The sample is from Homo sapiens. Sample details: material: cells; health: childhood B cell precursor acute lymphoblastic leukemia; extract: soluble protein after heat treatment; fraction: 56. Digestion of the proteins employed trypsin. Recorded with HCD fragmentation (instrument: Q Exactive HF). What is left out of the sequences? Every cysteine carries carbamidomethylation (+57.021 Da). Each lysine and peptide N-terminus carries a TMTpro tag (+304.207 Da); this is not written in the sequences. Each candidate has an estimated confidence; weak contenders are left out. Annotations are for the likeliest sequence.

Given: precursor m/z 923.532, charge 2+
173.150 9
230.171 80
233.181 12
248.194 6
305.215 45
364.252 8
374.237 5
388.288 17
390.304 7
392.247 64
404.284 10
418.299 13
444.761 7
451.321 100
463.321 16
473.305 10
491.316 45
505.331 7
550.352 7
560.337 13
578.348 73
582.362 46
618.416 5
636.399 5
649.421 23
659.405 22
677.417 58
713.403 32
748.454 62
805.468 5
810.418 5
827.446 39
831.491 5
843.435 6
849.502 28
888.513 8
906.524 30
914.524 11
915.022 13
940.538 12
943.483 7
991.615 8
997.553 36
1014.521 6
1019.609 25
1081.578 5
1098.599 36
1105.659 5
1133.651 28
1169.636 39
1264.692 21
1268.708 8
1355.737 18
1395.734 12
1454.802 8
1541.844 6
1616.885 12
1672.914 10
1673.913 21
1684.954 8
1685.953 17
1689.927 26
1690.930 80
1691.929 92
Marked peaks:
m/z 305.215: intact tag
m/z 364.252: a1+
m/z 392.247: b1+
m/z 451.321: y1+
m/z 463.321: a2+
m/z 473.305: b2-H2O+
m/z 491.316: b2+
m/z 550.352: a3+
m/z 560.337: b3-H2O+
m/z 578.348: b3+
m/z 582.362: y2+
m/z 649.421: a4+
m/z 659.405: b4-H2O+
m/z 677.417: b4+
m/z 713.403: y3+
m/z 748.454: b5+
m/z 810.418: y4-NH3+
m/z 827.446: y4+
m/z 831.491: b6-H2O+
m/z 849.502: b6+
m/z 888.513: b7-H2O+
m/z 906.524: b7+
m/z 914.524: prec-H2O++
m/z 915.022: prec-NH3++
m/z 940.538: y5+
m/z 991.615: a8+
m/z 997.553: y6+
m/z 1019.609: b8+
m/z 1081.578: y7-NH3+
m/z 1098.599: y7+
m/z 1105.659: a9+
m/z 1133.651: b9+
m/z 1169.636: y8+
m/z 1264.692: b10+
m/z 1268.708: y9+
m/z 1355.737: y10+
m/z 1395.734: b11+
m/z 1454.802: y11+
Putative peptide: SVSVATGLNMMK
Confidence in the match: 90%
Other possibilities: nothing close
Mods: only the fixed ones
Elemental formula: C67[13C]14H142N16[15N]4O23S2
Theoretical neutral mass: 1845.0349 Da
Share of listed intensity explained: 68%
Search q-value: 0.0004
Species: Homo sapiens